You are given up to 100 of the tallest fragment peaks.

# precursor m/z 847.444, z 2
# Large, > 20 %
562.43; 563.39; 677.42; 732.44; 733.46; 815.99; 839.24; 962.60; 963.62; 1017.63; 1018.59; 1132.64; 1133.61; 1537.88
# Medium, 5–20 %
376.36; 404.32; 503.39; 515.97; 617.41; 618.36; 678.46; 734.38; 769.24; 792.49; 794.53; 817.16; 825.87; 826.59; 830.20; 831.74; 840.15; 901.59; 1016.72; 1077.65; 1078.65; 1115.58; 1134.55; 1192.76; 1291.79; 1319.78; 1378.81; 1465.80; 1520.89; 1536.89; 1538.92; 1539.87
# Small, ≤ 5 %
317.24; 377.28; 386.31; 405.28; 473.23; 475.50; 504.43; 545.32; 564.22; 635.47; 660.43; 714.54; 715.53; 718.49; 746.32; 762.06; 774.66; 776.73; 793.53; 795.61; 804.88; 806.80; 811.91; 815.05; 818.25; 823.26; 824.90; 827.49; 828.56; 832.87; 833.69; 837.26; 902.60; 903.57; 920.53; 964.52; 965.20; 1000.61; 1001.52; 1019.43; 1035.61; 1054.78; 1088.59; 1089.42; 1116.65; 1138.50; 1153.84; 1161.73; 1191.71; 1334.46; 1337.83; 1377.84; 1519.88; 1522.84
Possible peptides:
* [TMT6plex]-SSVNDIGDDWK[TMT6plex] 99%
Chemical formula: C68[13C]8H118N16[15N]2O25 | Monoisotopic mass: 1692.8725 Da | Share of listed intensity explained: 36% | Backbone bonds with an ion: 8 of 10 | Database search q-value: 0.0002 | Protein's organism: Gallus gallus | Neutral mass: 1692.873 Da | Residues the ladder does not order: I6-G7, W10-K11
Peak identities: 317.24 b1+, 376.36 y1+ or a2+, 386.31 b2-H2O+, 404.32 b2+, 503.39 b3+, 504.43 b3+ isotope, 562.43 y2+, 617.41 b4+, 660.43 y3-NH3+, 677.42 y3+, 678.46 y3+ isotope, 732.44 b5+, 792.49 y4+, 902.60 b7+, 962.60 y6+, 1000.61 b8-NH3+, 1001.52 b8-NH3+ isotope, 1017.63 b8+, 1077.65 y7+, 1115.58 b9-NH3+, 1116.65 b9-NH3+ isotope, 1132.64 b9+, 1191.71 y8+, 1377.84 y10+

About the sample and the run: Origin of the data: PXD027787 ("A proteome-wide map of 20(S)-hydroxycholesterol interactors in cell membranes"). Taxonomy: Mus musculus. Recorded for this sample: strain: NIH3T3; material: cell lysate; extract: biotinylated 20(S)-hydroxycholesterol probe pulldown; method: TMT10plex labelling, real-time search. Digest: trypsin. The peptide ions were fragmented by CID. Fragments were measured at unit resolution, so match them within 0.5 m/z.